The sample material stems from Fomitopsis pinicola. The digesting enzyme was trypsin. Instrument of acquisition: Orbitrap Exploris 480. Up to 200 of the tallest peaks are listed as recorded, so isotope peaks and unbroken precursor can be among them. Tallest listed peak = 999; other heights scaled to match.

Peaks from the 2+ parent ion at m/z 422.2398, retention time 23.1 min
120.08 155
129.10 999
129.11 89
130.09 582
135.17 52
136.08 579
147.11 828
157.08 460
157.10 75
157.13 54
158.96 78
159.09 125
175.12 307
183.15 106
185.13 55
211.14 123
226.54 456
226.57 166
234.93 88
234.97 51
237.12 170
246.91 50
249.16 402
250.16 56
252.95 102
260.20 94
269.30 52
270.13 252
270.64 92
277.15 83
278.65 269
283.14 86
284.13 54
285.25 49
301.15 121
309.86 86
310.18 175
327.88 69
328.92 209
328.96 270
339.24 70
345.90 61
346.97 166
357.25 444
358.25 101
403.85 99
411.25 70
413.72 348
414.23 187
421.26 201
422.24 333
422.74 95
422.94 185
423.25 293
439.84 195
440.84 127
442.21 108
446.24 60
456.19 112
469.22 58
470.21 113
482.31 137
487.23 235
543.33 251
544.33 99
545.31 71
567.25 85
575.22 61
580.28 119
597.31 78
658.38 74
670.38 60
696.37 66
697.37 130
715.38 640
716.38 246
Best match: KGDWPLK (0.99)
PTMs: none
Precursor error: +0.0 ppm
Intensity explained: 45%
Bonds covered: 5 of 6
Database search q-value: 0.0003
Protein: alcohol dehydrogenase (FOMPIDRAFT_1023704, S8FQI9)
Order not shown by the fragments: G2-D3
Fragment annotation: y_1 147.11; y_2 260.20; y_3 357.25; y_4 543.33; y_6 715.38; b_3 301.15; b_4 487.23; b_6 697.37; y_1-H2O 129.10; y_1-NH3 130.09; y_3-H2O 339.24; b_3-H2O 283.14; b_3-NH3 284.13; b_4-H2O 469.22; b_4-NH3 470.21; b_5-NH3 567.25; parent-NH3²⁺ 413.72; parent²⁺ 422.24; imm. W 159.09; y_3 iso1 358.25; parent-NH3²⁺ iso1 414.23; parent²⁺ iso1 422.74; y_4 iso1 544.33; y_6 iso1 716.38